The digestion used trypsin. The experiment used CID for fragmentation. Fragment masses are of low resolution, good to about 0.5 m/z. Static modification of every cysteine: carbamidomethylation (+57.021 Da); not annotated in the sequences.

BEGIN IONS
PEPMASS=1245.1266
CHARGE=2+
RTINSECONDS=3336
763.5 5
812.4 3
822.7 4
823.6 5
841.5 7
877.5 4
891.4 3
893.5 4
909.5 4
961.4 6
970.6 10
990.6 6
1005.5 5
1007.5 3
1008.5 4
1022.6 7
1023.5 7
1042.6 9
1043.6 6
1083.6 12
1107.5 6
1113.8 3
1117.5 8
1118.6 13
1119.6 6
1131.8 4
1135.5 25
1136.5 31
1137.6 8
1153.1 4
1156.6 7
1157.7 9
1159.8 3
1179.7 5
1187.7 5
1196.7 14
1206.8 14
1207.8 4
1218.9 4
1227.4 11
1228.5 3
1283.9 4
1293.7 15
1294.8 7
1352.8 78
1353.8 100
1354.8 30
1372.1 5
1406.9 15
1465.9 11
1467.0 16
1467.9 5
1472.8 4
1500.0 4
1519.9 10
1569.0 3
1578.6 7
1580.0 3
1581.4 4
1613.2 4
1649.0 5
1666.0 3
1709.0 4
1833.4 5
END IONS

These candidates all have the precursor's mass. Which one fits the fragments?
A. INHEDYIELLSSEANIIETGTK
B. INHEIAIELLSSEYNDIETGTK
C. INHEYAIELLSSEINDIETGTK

Choice C, INHEYAIELLSSEINDIETGTK.

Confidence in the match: high
Ions assigned: {"763.5": "y7+", "877.5": "y8+", "990.6": "y9+", "1119.6": "y10+", "1206.8": "y11+", "1293.7": "y12+", "1406.9": "y13+", "1519.9": "y14+", "1649.0": "y15+", "1131.8": "y20++", "841.5": "b7+", "970.6": "b8+", "1083.6": "b9+", "1196.7": "b10+", "1042.6": "b18++", "823.6": "b7-H2O+", "1179.7": "b10-NH3+", "1352.8": "b12-H2O+", "1353.8": "b12-NH3+", "1709.0": "b15-H2O+", "1207.8": "y11+ M+1", "1294.8": "y12+ M+1", "1354.8": "b12-NH3+ M+1"}